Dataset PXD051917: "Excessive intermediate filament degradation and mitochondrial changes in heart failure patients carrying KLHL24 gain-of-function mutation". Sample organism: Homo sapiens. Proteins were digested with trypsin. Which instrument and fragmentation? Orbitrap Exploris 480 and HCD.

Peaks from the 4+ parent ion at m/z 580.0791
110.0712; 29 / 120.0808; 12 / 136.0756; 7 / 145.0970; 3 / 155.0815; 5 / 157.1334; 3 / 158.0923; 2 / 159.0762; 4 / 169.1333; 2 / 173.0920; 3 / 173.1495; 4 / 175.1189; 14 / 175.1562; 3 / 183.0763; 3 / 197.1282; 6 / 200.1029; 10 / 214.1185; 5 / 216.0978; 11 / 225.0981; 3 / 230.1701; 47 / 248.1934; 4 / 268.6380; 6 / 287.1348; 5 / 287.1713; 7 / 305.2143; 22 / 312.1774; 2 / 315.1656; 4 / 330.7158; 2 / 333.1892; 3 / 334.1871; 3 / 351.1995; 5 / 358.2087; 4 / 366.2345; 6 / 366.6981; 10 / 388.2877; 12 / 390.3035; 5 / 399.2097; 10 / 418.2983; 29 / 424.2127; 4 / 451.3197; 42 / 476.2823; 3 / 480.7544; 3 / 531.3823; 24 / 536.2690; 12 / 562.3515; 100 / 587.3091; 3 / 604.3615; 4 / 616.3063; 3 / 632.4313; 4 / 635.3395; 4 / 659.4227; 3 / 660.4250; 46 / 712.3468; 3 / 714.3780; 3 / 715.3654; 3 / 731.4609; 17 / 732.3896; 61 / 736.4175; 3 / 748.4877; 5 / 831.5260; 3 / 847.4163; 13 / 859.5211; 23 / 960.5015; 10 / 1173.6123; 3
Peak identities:
175.1189 y1 +R
312.1774 y2 +H
399.2097 y3 +S
536.2690 y4 +H
268.6380 y4++
635.3395 y5 +V
732.3896 y6 +P
366.6981 y6++
847.4163 y7 +D
424.2127 y7++
960.5015 y8 +I
480.7544 y8++
1173.6123 y11 +GGV
587.3091 y11++
418.2983 b1 +[TMTpro]-L
531.3823 b2 +L
660.4250 b3 +E
731.4609 b4 +A
859.5211 b5 +Q
158.0923 y1-NH3
714.3780 y6-H2O
715.3654 y6-NH3
390.3035 a1
632.4313 a3
831.5260 a5
145.0970 internal AT-CO
155.0815 internal AT-H2O
159.0762 internal TG
169.1333 internal PV-CO
173.0920 internal AT
197.1282 internal PV
200.1029 internal AQ
214.1185 internal GGV
216.0978 internal TGG
225.0981 internal HS
287.1348 internal ATGG
315.1656 internal TGGV
334.1871 internal PVH
110.0712 immonium H
305.2143 whole tag
Peptide matches:
  [TMTpro]-LLEAQIATGGVIDPVHSHR | 99%
Modifications: a TMTpro tag on the N-terminus | Calculated monoisotopic mass: 2316.2875 Da | Precursor error: -0.1 ppm | Explained intensity: 60% | Precursor neutral mass: 2316.287 Da | Stretches of unproven order: I6-T8, G9-V11